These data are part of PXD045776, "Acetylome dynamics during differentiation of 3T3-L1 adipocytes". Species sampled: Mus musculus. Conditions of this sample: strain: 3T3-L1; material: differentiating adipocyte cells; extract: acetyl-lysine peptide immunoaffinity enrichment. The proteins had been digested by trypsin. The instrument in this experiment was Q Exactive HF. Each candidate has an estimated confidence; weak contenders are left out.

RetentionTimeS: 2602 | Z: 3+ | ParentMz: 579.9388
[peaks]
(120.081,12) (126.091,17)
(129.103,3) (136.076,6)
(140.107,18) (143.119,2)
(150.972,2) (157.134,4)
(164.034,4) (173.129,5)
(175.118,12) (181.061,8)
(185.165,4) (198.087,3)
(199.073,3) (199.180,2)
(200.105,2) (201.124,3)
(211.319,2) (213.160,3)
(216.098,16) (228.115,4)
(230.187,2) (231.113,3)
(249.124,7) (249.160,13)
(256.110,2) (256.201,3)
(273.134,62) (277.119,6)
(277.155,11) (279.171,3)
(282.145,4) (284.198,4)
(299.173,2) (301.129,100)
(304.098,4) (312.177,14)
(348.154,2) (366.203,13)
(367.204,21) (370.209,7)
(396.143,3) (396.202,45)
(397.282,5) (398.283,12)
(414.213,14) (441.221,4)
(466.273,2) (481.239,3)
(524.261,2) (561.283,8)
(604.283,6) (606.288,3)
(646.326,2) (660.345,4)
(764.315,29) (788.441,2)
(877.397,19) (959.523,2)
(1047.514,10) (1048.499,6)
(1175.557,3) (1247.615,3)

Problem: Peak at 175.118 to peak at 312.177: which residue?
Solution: Delta = 137.059; match: histidine (H) (residue mass 137.059).

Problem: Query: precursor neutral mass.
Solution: The value is 1736.795 Da, the product of (m/z − 1.00728) and 3.

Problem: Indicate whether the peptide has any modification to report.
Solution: Yes, acetylation on K7 and carbamidomethylation on C9.

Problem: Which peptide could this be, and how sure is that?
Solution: SQFEAQK[Acetyl]IC[Carbamidomethyl]YEHR
Assignment confidence: 0.99

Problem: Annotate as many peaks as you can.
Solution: {"Imm-F": 120.08, "Imm-K(ac)-NH3": 126.09, "Imm-Y": 136.08, "Imm-K(ac)": 143.12, "y1": 175.12, "b2-H2O": 198.09, "b2-NH3": 199.07, "b2": 216.10, "y2": 312.18, "int. FEA": 348.15, "int. AQK[Acetyl]": 370.21, "y3": 441.22, "y7++": 524.26, "y4": 604.28, "y5": 764.32, "y6": 877.40, "y7": 1047.51, "y8": 1175.56}

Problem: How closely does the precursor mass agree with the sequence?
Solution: Expected m/z 579.9386; deviation +0.3 ppm.